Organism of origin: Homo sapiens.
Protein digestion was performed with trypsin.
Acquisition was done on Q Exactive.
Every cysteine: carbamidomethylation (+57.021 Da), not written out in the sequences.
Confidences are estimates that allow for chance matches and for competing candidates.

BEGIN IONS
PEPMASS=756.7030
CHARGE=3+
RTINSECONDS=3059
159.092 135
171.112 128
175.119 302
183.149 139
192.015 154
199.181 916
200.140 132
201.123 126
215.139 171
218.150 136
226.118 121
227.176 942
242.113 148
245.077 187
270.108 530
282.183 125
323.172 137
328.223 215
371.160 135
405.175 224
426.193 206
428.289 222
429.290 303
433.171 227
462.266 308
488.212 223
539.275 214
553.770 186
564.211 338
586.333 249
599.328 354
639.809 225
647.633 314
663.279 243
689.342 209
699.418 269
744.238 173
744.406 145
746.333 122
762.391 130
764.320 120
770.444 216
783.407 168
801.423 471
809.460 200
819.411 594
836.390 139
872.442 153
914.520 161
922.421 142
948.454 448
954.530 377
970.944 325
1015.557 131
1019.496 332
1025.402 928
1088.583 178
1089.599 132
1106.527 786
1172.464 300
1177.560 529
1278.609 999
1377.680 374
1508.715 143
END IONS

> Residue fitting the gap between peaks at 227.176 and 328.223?
For a gap of 101.047, the match is threonine (T), with residue mass 101.048.

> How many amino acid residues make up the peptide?
The peptide has 21 residues.

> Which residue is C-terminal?
R, that is, arginine.

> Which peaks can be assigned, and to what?
175.119 = y1; 462.266 = y4; 599.328 = y5; 762.391 = y6; 819.411 = y7; 948.454 = y8; 1019.496 = y9; 1106.527 = y10; 553.770 = y10++; 1177.560 = y11; 1278.609 = y12; 639.809 = y12++; 1377.680 = y13; 689.342 = y13++; 1508.715 = y14; 836.390 = y15++; 922.421 = y17++; 970.944 = y18++; 647.633 = y18+++; 227.176 = b2; 328.223 = b3; 199.181 = a2; 201.123 = int VT; 215.139 = int LT; 270.108 = int PGD; 433.171 = int PGDY; 564.211 = int PGDYM; 663.279 = int PGDYMV

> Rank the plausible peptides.
LLTPGDYMVTASAEGYHSVTR (prob. 99%)